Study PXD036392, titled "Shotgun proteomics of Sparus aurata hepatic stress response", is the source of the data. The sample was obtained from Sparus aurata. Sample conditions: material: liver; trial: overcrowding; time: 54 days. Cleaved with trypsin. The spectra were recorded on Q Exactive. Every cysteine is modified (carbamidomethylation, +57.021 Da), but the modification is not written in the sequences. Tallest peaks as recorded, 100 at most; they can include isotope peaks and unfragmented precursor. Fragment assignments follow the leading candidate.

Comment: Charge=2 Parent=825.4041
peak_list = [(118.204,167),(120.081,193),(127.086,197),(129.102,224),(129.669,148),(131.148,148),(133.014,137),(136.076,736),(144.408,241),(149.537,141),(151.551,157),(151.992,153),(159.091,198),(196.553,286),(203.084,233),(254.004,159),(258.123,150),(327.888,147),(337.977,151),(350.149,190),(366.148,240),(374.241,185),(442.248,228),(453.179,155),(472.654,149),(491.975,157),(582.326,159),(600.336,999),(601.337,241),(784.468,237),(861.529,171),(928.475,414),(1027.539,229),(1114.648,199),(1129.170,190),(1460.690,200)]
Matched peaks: 374.241 y3 +LNK, 600.336 y5 +PE, 928.475 y8 +DNV, 1027.539 y9 +V, 203.084 b2 +AM, 366.148 b3 +Y, 129.102 y1-H2O, 582.326 y5-H2O, 258.123 internal-WA, 350.149 internal-YW, 136.076 immonium Y, 159.091 immonium W, 601.337 y5 iso1
Top candidate: AMYWAVDNVPELNK (0.90)
Modified residues: none | Chemical formula: C75H112N18O22S | Theoretical neutral mass: 1648.7919 Da | Precursor mass error: +1.0 ppm | Intensity explained: 51% | Bond coverage: 6 of 13 | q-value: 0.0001 | Protein: Vitellogenin domain-containing protein (pum2, A0A671WBH0) | Residues whose order the peaks leave open: A1-M2, W4-A5, D7-V9, P10-E11, L12-K14